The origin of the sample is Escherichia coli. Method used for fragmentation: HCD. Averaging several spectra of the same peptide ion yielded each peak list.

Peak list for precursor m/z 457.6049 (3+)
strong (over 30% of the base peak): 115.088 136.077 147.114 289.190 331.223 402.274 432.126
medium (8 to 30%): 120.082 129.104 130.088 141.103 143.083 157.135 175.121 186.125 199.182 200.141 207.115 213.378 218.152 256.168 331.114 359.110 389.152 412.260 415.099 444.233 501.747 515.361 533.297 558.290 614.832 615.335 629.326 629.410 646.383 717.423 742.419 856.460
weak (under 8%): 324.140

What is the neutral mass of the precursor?
Computed: 1369.793 Da. Method: (m/z − 1.00728) × 3.

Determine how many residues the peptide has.
Residue count: 13.

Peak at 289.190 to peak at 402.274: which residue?
Observed difference: 113.084. Matching residue: leucine or isoleucine (L/I). Residue mass: 113.084.

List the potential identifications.
(+57.02)-KLADSGLNIIAAK
Match confidence: 90%
Not ruled out: K(+57.02)LADSGLNIIAAK, probability 10%
Too few site-determining ions to place the modification firmly.

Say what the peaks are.
147.114: y1, 218.152: y2, 289.190: y3, 402.274: y4, 515.361: y5, 629.410: y6, 186.125: b1, 629.326: b6, 742.419: b7, 856.460: b8, 129.104: y1-H2O, 130.088: y1-NH3, 200.141: y2-H2O, 141.103: b2-H2O^2, 256.168: IAA internal, 412.260: NIIA internal

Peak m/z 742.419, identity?
m/z 742.419: b7, the first 7 residues (KLADSGL), charge 1+.